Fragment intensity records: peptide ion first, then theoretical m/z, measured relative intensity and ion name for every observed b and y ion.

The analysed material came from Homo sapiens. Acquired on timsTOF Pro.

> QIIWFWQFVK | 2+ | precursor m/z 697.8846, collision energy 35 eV
242.150 96 b2
355.234 11 b3
393.250 35 y3
521.308 100 y4
541.313 83 b4
688.382 88 b5
707.388 49 y5
854.456 72 y6
1040.535 54 y7
1153.619 79 y8

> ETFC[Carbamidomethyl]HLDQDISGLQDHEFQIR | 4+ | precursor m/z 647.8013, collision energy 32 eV
288.203 37 y2
415.219 100 y6 2+
416.262 50 y3
472.733 32 y7 2+
536.762 31 y8 2+
563.330 35 y4
593.304 36 y9 2+
621.815 70 y10 2+
665.331 77 y11 2+
675.255 24 b5
692.373 48 y5
721.873 30 y12 2+
779.386 66 y13 2+
829.432 23 y6
843.416 33 y14 2+
900.929 26 y15 2+
903.367 25 b7
944.458 22 y7
948.913 11 b16 2+
1013.434 15 b17 2+
1031.425 18 b8
1072.517 24 y8
1106.016 4 y18 2+
1146.452 24 b9
1242.623 15 y10

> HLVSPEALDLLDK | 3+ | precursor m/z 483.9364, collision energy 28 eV
251.150 30 b2
350.219 16 b3
375.224 45 y3
424.237 13 b8 2+
437.251 92 b4
488.308 48 y4
534.303 45 b5
603.335 100 y5
663.346 62 b6
716.419 57 y6
734.383 34 b7
787.456 42 y7
916.499 32 y8
962.494 20 b9

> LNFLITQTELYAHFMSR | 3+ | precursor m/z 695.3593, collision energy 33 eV
228.134 100 b2
375.203 88 b3
488.287 96 b4
540.260 55 y4
601.371 65 b5
677.319 74 y5
742.354 60 y12 2+
748.356 42 y6
798.896 59 y13 2+
855.438 81 y14 2+
928.972 88 y15 2+
1254.594 32 y10

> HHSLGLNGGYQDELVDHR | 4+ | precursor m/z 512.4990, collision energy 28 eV
275.125 100 b2
312.178 51 y2
408.709 97 b8 2+
427.205 18 y3
437.220 96 b9 2+
475.241 21 b4
526.273 36 y4
532.263 66 b5
616.289 44 y10 2+
639.357 63 y5
640.294 22 b12 2+
645.347 43 b6
759.390 17 b7
768.400 37 y6
873.433 29 b9
883.427 79 y7
1011.485 18 y8

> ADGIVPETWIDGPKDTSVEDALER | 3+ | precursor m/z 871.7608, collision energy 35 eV
244.093 29 b3
357.177 87 b4
417.246 23 y3
456.245 25 b5
488.283 3 y4
680.341 17 y12 2+
682.341 20 b7
732.352 23 y6
783.388 3 b8
918.453 17 y8
966.471 19 y17 2+
969.468 10 b9
1005.986 35 b19 2+
1019.500 17 y9
1079.519 100 y19 2+
1129.053 24 y20 2+
1185.595 9 y21 2+
1214.106 14 y22 2+
1262.622 10 y11
1416.697 26 y13
1531.724 15 y14

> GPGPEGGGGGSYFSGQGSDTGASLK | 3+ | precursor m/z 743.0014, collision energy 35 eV
309.156 17 b4
347.229 31 y3
418.211 34 y9 2+
418.266 48 y4
438.198 68 b5
475.287 25 y5
482.241 58 y10 2+
510.751 6 y11 2+
552.241 38 b7
554.267 50 y12 2+
576.335 45 y6
609.263 43 b8
666.284 30 b9
691.362 55 y7
723.306 63 b10
778.394 100 y8
781.360 7 y16 2+
810.338 43 b11
835.416 85 y9
963.474 23 y10
973.401 60 b12
1020.496 73 y11
1107.528 26 y12
1120.469 17 b13
1254.596 52 y13